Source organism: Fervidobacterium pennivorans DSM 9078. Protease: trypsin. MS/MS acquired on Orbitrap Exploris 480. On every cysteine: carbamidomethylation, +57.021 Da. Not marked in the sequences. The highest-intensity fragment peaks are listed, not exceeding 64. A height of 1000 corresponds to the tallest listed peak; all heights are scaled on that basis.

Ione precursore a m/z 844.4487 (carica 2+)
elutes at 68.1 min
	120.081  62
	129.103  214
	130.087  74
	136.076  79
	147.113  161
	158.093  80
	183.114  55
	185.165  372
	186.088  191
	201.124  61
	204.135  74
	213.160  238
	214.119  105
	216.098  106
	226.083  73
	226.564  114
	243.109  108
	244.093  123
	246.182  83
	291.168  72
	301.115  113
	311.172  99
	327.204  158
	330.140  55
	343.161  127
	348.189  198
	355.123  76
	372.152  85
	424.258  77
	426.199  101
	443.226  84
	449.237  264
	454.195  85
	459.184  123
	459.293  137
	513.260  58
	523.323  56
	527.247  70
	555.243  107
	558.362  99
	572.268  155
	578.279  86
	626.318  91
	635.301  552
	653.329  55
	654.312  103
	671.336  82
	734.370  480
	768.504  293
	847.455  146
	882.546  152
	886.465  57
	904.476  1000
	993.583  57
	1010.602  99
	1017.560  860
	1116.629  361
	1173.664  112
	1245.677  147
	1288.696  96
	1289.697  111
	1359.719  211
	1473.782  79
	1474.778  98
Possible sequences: {"LSQNEVLGIVGETGSGK": "high"}
Mods: none
Mass error: +2.4 ppm
Matched intensity: 74%
Bonds covered: 15 of 16
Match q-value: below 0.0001
Organism: Fervidobacterium pennivorans
Observed mass: 1686.883 Da
Peak labels: 904.476 = y10+; 1017.560 = y11+; 635.301 = y7+; 734.370 = y8+; 185.165 = int VL-CO; 1116.629 = y12+; 449.237 = y5+; 213.160 = int VL; 129.103 = y1-H2O+; 1359.719 = y14+; 348.189 = y4+; 147.113 = y1+; 327.204 = int GIVG; 572.268 = b5+; 1245.677 = y13+; 847.455 = y9+; 343.161 = int NEV; 459.184 = int SQNE; 244.093 = int NE; 243.109 = int QN; 555.243 = b5-NH3+; 216.098 = int SQ; 654.312 = b6-NH3+; 426.199 = b4-NH3+; 311.172 = b3-H2O+; 578.279 = y6+; 372.152 = int QNE; 443.226 = b4+; 671.336 = b6+; 130.087 = y1-NH3+; 204.135 = y2+; 226.083 = int NE-H2O; 291.168 = y3+; 201.124 = b2+; 886.465 = y10-H2O+; 330.140 = int SQN; 183.114 = b2-H2O+; 653.329 = b6-H2O+